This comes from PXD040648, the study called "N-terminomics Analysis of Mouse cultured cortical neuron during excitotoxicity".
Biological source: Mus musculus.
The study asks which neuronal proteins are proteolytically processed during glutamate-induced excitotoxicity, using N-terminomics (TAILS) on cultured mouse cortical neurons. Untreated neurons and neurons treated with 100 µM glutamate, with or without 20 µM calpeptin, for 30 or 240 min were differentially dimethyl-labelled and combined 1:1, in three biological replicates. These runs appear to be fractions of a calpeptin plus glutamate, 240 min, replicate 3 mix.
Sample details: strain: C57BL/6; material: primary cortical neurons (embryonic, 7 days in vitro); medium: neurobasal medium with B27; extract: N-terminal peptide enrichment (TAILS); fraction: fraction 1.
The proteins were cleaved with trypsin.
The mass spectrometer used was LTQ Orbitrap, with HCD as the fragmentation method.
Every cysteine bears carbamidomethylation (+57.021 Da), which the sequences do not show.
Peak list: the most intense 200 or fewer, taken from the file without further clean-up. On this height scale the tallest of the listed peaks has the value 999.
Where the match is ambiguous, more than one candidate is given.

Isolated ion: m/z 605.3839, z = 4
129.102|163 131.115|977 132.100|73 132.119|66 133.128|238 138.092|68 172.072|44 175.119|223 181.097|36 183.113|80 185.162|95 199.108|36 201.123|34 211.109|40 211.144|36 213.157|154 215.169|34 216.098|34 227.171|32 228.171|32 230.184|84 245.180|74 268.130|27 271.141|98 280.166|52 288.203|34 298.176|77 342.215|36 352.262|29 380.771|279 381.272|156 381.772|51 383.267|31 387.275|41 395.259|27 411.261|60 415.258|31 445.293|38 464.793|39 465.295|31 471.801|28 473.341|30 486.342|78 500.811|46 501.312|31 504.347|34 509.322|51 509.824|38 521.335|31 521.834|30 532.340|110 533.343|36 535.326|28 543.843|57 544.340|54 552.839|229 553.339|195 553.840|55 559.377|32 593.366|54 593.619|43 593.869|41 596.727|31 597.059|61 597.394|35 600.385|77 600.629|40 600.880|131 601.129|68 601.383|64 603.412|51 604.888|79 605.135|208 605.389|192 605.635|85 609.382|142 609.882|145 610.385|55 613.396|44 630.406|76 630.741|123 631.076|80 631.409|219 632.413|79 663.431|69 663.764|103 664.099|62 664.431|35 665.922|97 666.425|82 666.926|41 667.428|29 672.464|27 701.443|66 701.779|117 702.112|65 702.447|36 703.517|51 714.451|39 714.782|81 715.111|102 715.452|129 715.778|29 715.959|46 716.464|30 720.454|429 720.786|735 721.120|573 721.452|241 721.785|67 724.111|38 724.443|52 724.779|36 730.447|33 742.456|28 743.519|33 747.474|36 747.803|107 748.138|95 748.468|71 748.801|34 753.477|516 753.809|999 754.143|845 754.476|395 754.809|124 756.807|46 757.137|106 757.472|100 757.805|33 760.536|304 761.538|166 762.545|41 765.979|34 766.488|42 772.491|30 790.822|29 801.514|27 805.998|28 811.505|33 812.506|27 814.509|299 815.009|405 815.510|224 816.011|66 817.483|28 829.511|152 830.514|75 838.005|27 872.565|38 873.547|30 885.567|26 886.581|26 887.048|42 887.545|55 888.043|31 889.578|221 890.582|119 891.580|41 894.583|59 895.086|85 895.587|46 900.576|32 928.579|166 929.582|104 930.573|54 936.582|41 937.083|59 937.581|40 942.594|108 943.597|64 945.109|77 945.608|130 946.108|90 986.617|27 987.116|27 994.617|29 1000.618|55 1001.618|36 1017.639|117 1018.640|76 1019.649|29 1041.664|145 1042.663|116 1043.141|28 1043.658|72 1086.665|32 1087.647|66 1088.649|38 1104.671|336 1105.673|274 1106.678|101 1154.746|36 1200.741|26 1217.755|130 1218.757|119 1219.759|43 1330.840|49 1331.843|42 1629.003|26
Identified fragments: y1 +R (175.12), y2 +I (288.20), y3 +V (387.28), y4 +V (486.34), y6 +GK(+32.06) (703.52), y6^2+ (352.26), y7 +G (760.54), y7^2+ (380.77), y8 +E (889.58), y8^2+ (445.29), y9 +Q (1017.64), y9^2+ (509.32), y10 +S (1104.67), y10^2+ (552.84), y11 +I (1217.76), y11^2+ (609.38), y12 +I (1330.84), y12^2+ (665.92), y14^2+ +TV (765.98), y15^2+ +P (814.51), y16^2+ +K(+32.06) (894.58), y16^3+ (596.73), y17^2+ +T (945.11), y17^3+ (630.41), y18^3+ +V (663.43), y20^3+ +GN (720.45), y21^3+ +V (753.48), y9-17 (1000.62), y9-17^2+ (500.81), y10-18 (1086.67), y10-17 (1087.65), y15-17^2+ (806.00), y19-17^2+ (1043.14), a1 (133.13), precursor-18^4+ (600.88), precursor-17^4+ (601.13), precursor^4+ (605.39), internal GN (172.07), internal PT-18 (181.10), internal VT-18 (183.11), internal PT (199.11), internal VT (201.12), internal SQ (216.10), internal VGN (271.14), internal PTV-18 (280.17), internal PTV (298.18), internal PTVI (411.26), y7^2+ M+1 (381.27), y7^2+ M+2 (381.77), y9-17^2+ M+1 (501.31), y9^2+ M+1 (509.82), y10^2+ M+1 (553.34), y10^2+ M+2 (553.84), y16^3+ M+1 (597.06), y16^3+ M+2 (597.39), precursor-17^4+ M+1 (601.38), precursor^4+ M+1 (605.64), y11^2+ M+1 (609.88), y11^2+ M+2 (610.39), y17^3+ M+1 (630.74), y17^3+ M+2 (631.08), y18^3+ M+1 (663.76), y18^3+ M+2 (664.10), y18^3+ M+3 (664.43), y12^2+ M+1 (666.43), y12^2+ M+2 (666.93), y12^2+ M+3 (667.43), y20^3+ M+1 (720.79), y20^3+ M+2 (721.12), y20^3+ M+3 (721.45), y21^3+ M+1 (753.81), y21^3+ M+2 (754.14), y21^3+ M+3 (754.48), y7 M+1 (761.54), y7 M+2 (762.55), y15^2+ M+1 (815.01), y15^2+ M+2 (815.51), y15^2+ M+3 (816.01), y8 M+1 (890.58), y8 M+2 (891.58), y16^2+ M+1 (895.09), y16^2+ M+2 (895.59), y17^2+ M+1 (945.61), y17^2+ M+2 (946.11), y9-17 M+1 (1001.62), y9 M+1 (1018.64), y9 M+2 (1019.65), y10-17 M+1 (1088.65), y10 M+1 (1105.67), y10 M+2 (1106.68), y11 M+1 (1218.76), y11 M+2 (1219.76), y12 M+1 (1331.84)
Matches:
1) (+32.06)-QVGNVTK(+32.06)PTVIISQEGGK(+32.06)VVIR [highly likely]
Mods: a deuterated dimethyl label on the N-terminus, a deuterated dimethyl label on K7 and a deuterated dimethyl label on K18 | Formula: C108H180[2H]12N30O31 | Calculated monoisotopic mass: 2417.5123 Da | Precursor mass error: -2.4 ppm | Matched intensity: 64% | Bonds covered: 18 of 21 | From protein: Fatty acid-binding protein, brain (Fabp7, P51880) | Organism: Mus musculus | Residues whose order the peaks leave open: G3-N4, T9-V10, G17-K18